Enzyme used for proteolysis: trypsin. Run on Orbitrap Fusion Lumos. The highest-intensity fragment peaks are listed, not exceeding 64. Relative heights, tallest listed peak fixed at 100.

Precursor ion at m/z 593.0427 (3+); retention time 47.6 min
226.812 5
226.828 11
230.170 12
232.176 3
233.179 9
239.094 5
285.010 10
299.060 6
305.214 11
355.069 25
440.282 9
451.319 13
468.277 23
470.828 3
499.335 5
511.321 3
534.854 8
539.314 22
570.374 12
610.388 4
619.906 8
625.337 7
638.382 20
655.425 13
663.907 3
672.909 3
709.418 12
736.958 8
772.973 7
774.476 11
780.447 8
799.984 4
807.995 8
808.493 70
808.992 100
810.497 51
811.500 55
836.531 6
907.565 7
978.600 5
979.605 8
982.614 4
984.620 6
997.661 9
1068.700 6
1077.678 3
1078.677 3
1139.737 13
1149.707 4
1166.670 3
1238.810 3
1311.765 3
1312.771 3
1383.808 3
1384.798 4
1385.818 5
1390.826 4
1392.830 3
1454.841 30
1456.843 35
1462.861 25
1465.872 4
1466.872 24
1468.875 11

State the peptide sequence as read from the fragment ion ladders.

Precursor neutral mass is 1776.106 Da (m/z 593.0427, charge state 3+).

Take water plus a proton (19.018) as the start and read the y series from the C-terminus:
y1 451.319: +432.301 = K(+304.21)
y? 997.661: +546.342 = a gap that fits K(+304.21) + N (order open)
y? 1068.700: +71.039 = A
y? 1139.737: +71.037 = A
y? 1238.810: +99.073 = V
The last y ion falls 538.30 short of MH+, which corresponds to a gap that fits A + Y, or F + S, or H + P, after taking off the terminal +304.21 (order open)

The b series goes from the N-terminus, and its starting value is a proton (1.007):
b1 468.277: +467.270 = Y with the terminal +304.21
b2 539.314: +71.037 = A
b3 638.382: +99.068 = V
b4 709.418: +71.036 = A

That gives (tmtpro)-YAVAA<gap 546.342>K(tmtpro); these steps do not settle the rest.

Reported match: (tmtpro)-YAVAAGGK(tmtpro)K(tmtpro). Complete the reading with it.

The gap of 546.342 is GGK(tmtpro), calculated 546.345.
Calculated mass 1776.108 Da; observed 1776.106 Da.

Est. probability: 99%
Explained peaks:
451.32 y1 +K(tmtpro)
470.83 y3++ +GK(tmtpro)
997.66 y4 +G
499.34 y4++
1068.70 y5 +A
534.85 y5++
1139.74 y6 +A
570.37 y6++
1238.81 y7 +V
619.91 y7++
655.43 y8++ +A
468.28 b1 +(tmtpro)-Y
539.31 b2 +A
638.38 b3 +V
709.42 b4 +A
663.91 b8++
440.28 a1
511.32 a2
610.39 a3
305.21 cleaved tag